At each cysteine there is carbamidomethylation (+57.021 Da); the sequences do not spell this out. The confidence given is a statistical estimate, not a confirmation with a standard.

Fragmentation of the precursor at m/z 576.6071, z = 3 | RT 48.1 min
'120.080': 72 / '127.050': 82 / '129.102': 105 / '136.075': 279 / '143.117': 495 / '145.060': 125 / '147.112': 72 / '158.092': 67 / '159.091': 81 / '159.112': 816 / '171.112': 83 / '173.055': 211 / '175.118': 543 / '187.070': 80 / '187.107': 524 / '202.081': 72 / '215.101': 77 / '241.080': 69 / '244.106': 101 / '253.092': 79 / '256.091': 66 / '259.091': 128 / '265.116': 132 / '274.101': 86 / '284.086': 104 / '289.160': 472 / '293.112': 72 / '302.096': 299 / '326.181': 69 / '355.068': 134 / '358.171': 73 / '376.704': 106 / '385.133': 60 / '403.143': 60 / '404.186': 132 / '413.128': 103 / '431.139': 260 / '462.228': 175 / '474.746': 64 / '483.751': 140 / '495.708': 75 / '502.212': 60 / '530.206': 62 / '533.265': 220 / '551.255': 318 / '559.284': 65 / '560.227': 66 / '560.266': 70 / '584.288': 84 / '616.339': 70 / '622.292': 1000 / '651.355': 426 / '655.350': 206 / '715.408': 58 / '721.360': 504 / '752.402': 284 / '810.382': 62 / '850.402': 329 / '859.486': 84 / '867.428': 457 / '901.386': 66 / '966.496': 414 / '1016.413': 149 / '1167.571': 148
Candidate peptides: {"GIGWM(ox)PNDSVSVNHAK": "90%"}
Modifications: oxidation on M5
Precursor mass error: -5.9 ppm
Bond coverage: 4 of 15
From protein: Nebulin (Neb, A0A571BF58)
Protein positions: 4845-4860
Protein's organism: Mus musculus
Order not fixed by the main ion series: G1-I2, G3-M5, P6-V10, S11-A15
Ions assigned: y1-H2O (129.102); a2 (143.117); y1 (147.112); W immonium (159.091); b2 (171.112); y11++ (584.288); y6 (655.350); y11 (1167.571)

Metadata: Sample origin: Mus musculus. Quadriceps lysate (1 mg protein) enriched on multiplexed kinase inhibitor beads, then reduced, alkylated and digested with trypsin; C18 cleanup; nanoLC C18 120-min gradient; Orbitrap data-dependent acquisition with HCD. The sample: strain: C57BL/6J; material: quadriceps muscle; extract: multiplexed kinase inhibitor bead enrichment. Protease: trypsin. The measurements used Q Exactive HF as the mass spectrometer and HCD for fragmentation.